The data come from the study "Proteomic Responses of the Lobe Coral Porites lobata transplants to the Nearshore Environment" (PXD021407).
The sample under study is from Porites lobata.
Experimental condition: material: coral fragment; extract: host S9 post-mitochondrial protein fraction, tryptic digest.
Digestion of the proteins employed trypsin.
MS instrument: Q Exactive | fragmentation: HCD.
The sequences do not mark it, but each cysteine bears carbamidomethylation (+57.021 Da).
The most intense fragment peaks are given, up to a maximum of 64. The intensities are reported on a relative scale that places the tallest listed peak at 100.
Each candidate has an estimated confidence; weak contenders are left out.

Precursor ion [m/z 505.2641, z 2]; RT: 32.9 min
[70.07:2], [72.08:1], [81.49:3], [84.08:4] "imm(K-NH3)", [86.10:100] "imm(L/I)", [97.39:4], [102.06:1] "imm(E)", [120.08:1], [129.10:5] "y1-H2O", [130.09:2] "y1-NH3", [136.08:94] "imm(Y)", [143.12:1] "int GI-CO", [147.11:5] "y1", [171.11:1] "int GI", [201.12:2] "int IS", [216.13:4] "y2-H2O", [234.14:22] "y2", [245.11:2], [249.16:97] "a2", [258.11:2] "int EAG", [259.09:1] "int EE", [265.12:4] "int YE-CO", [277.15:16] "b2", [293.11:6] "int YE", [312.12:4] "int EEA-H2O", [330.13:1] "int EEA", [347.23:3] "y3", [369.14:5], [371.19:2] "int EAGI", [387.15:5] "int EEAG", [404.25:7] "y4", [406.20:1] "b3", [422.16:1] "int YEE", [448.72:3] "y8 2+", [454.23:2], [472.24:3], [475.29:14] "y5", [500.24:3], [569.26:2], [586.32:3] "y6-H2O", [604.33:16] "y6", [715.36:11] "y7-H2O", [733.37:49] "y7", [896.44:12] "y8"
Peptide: LYEEAGISK
P(correct): 99%
Chemical formula: C45H72N10O16
Calculated monoisotopic mass: 1008.5128 Da
Precursor mass error: +0.9 ppm
Explained intensity: 95%
Bond coverage: 8 of 8
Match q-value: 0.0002
Protein: Transaldolase (PLOB_00024972, A0ABN8MVQ3)
Protein positions: 118-126
Organism: Porites lobata
Measured neutral mass: 1008.514 Da
Residues whose order the peaks leave open: none